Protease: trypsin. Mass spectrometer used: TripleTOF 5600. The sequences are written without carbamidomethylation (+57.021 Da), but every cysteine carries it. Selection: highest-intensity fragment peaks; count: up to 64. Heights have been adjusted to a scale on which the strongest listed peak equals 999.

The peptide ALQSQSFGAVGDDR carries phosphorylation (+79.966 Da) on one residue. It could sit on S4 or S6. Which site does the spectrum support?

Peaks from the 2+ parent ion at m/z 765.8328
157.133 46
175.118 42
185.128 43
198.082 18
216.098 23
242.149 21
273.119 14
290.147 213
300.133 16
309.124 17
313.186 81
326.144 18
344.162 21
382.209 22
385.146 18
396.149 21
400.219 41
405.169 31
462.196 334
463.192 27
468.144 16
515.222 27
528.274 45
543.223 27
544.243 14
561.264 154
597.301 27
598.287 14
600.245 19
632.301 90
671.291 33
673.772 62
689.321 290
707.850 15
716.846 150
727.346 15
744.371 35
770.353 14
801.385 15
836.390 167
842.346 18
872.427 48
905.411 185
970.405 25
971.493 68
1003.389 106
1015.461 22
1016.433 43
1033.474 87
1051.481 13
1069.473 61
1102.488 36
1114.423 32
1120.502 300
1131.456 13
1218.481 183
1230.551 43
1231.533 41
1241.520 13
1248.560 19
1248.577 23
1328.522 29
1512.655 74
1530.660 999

S6 carries the modification: ALQSQS[Phospho]FGAVGDDR. Ion evidence (b4 at 400.219, b5 at 528.274 and y9 at 1003.389) fits S6, not S4.

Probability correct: 0.99
Fragment annotation: y1 175.118, y2 290.147, y3 405.169, y4 462.196, y5 561.264, y6 632.301, y7 689.321, y8 836.390, y9 1003.389, y10 1131.456, y11 1218.481, y12(2+) 673.772, b2 185.128, b3 313.186, b4 400.219, b5 528.274, b7 842.346, b9 970.405, b10 1069.473, b12 1241.520, y2-17 273.119, y9-98 905.411, y10-98 1033.474, y10-17 1114.423, y11-98 1120.502, y12-98 1248.560, y12-18 1328.522, b4-18 382.209, b6-98 597.301, b7-98 744.371, b8-98 801.385, b9-98 872.427, b10-98 971.493, a2 157.133, parent-98(2+) 716.846, parent 1530.660, internal-QS 216.098, internal-LQ 242.149